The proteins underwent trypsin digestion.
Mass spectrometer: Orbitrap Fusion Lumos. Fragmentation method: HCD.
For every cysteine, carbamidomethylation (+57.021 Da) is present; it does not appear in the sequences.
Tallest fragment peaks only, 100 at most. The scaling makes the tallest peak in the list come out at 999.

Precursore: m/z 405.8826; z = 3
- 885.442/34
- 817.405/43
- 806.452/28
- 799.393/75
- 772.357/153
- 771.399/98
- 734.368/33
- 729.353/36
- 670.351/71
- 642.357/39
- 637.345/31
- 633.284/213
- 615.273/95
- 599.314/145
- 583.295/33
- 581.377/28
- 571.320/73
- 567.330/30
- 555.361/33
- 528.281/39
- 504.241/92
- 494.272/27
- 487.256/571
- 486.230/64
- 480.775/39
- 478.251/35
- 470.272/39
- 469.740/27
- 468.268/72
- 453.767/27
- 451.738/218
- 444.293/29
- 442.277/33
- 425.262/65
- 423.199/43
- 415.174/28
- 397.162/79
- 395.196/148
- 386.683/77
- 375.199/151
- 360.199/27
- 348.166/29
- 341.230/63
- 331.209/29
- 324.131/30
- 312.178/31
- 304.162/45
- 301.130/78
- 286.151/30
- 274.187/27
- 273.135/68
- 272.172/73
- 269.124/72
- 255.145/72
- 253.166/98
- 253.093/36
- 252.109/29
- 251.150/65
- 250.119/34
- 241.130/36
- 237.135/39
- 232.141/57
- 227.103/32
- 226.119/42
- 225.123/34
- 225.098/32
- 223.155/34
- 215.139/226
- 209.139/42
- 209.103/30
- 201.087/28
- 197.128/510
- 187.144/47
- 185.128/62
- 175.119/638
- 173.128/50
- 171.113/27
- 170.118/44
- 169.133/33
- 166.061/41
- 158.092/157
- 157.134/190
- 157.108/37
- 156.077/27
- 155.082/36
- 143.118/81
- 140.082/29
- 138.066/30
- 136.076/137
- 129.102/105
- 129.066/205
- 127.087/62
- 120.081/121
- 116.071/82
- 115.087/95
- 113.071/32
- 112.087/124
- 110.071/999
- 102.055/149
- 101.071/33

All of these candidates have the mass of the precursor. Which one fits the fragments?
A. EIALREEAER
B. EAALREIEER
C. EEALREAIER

EIALREEAER (A).

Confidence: secure, 99%
Matched peaks: y1 = 175.119, y8++ = 487.256, a2 = 215.139, y7++ = 451.738, y5 = 633.284, y1-NH3 = 158.092, y6-NH3 = 772.357, y3 = 375.199, a1 = 102.055, y6++ = 395.196, imm. R-NH3 = 112.087, y5-H2O = 615.273, y4 = 504.241, y6-NH3++ = 386.683, y4-H2O = 486.230, int. ALR = 341.230, y2 = 304.162, int. LREE = 528.281, int. ALRE = 470.272, y1-H2O = 157.108, y8-H2O++ = 478.251, y7-NH3 = 885.442, b2-H2O = 225.123, y2-H2O = 286.151